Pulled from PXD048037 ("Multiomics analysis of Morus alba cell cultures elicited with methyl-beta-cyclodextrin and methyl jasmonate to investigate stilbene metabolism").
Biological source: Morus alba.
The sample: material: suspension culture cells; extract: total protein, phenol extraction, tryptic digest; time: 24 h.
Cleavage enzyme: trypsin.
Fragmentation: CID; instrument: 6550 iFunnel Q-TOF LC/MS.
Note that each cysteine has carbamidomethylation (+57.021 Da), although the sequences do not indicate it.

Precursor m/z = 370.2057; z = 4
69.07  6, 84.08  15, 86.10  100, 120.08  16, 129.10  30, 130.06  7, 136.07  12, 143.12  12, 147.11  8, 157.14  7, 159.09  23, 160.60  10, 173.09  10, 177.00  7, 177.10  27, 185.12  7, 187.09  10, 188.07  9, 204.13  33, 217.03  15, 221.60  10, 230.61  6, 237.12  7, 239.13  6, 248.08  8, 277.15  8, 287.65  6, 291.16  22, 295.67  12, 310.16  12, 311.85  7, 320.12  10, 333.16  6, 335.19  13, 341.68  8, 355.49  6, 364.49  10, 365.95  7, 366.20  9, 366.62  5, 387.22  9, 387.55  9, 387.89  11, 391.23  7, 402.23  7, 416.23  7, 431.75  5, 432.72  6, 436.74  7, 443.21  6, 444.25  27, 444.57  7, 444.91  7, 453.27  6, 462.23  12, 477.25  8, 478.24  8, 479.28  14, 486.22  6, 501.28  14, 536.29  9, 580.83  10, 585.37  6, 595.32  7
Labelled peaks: 147.11 = y1 +K, 204.13 = y2 +G, 291.16 = y3 +S, 477.25 = y4 +W, 239.13 = y4++, 295.67 = y5++ +I, 501.28 = b8++, 444.57 = b11+++ +WSG, 129.10 = y1-H2O, 230.61 = y4-NH3++, 365.95 = precursor-NH3++++, 84.08 = imm. K-NH3, 86.10 = imm. L/I, 120.08 = imm. F, 159.09 = imm. W, 366.20 = precursor-NH3++++ isotope
ID: KFCKPNLIWSGK (confidence 90%)
Chemical formula: C69H108N18O16S
Monoisotopic mass: 1476.7911 Da
Precursor mass error: +1.7 ppm
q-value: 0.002
From protein: Phosphoserine aminotransferase (L484_026578, W9SMR2)
Order taken from the database: K1-L7